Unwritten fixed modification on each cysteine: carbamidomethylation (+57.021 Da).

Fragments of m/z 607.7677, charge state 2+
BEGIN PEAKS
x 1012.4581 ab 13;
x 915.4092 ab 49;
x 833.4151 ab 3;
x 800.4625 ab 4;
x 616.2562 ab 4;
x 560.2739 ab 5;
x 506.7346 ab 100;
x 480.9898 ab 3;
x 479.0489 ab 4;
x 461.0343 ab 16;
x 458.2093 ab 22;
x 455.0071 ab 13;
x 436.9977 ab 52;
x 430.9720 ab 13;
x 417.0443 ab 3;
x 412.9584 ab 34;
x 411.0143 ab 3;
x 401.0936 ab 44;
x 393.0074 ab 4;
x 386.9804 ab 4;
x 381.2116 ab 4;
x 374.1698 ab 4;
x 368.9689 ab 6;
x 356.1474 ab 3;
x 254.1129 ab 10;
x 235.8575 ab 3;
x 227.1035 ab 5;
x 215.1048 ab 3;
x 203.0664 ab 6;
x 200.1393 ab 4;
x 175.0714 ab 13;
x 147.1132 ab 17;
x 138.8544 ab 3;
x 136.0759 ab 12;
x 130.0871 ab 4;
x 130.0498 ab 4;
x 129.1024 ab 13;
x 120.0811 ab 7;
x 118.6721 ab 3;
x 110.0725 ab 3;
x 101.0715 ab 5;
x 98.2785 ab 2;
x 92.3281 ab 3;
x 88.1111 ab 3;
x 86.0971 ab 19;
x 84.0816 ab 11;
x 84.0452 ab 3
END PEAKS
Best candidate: DSPPEEYSYK - fairly confident, 90%
PTMs: none
Chemical formula: C54H75N11O21
Precursor error: +5.7 ppm
Backbone bonds with an ion: 4 of 9
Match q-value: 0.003
Organism: Mus musculus
Annotated peaks: 84.05 (immonium E-H2O), 84.08 (immonium K-NH3), 129.10 (y1-H2O), 130.09 (y1-NH3), 136.08 (immonium Y), 147.11 (y1), 175.07 (a2), 203.07 (b2), 227.10 (int. PE), 356.15 (int. PEE), 458.21 (y7++), 506.73 (y8++), 560.27 (y4), 915.41 (y7), 1012.46 (y8)

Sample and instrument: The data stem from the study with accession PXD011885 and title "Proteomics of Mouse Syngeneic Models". Species: Mus musculus. Ten commonly used mouse syngeneic tumor models were characterised by proteomics, alongside genomics and transcriptomics, to compare them with human tumors for immuno-oncology model selection. Cells grown in vitro and tumors grown in immunocompetent strain-matched mice were split into membrane-enriched and soluble fractions. These runs are membrane fractions, one per model. Conditions of this sample: strain: LLCsr; tumor type: lung cancer; extract: membrane-enriched fraction. Protease: trypsin. Instrument: Q Exactive; fragmentation: HCD.